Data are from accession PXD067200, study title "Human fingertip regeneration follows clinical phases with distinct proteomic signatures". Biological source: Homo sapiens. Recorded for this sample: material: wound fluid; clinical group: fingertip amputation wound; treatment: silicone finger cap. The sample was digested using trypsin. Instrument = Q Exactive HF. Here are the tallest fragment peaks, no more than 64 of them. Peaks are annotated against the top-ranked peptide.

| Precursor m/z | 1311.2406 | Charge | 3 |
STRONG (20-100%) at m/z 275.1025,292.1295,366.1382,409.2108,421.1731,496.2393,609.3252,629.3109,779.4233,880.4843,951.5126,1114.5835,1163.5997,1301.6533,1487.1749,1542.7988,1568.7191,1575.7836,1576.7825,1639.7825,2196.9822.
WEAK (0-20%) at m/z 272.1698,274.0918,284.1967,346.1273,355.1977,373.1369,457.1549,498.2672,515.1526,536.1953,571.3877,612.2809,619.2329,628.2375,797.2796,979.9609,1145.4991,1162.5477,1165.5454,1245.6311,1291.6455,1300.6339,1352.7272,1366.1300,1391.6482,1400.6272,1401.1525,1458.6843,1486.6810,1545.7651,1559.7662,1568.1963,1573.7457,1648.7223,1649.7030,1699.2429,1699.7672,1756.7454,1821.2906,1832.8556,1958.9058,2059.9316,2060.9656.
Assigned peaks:
- 409.2108: y3 +FDK
- 496.2393: y4 +S
- 609.3252: y5 +L
- 779.4233: y7 +GI
- 880.4843: y8 +T
- 951.5126: y9 +A
- 1114.5835: y10 +Y
- 1300.6339: y11 +W
- 1573.7457: y13 +D[+57.0215]T
- 2059.9316: y17
- 2196.9822: y18 +H
- 1486.6810: y27 2+
- 1568.1963: y28 2+ +Y
- 292.1295: b2 +YQ
- 421.1731: b3 +E
- 536.1953: b4 +D
- 797.2796: b6 +TC[+57.0215]
- 1391.6482: y25-H2O 2+
- 275.1025: b2-NH3
- 619.2329: b5-H2O
- 284.1967: int GIL
- 373.1369: int QED
- 1487.1749: y27 2+ isotope
Putative peptide: YQEDTC[+57.0215]YGDAGSAFAVHDLEED[+57.0215]TWYATGILSFDK (0.30)
Measured neutral mass: 3930.700 Da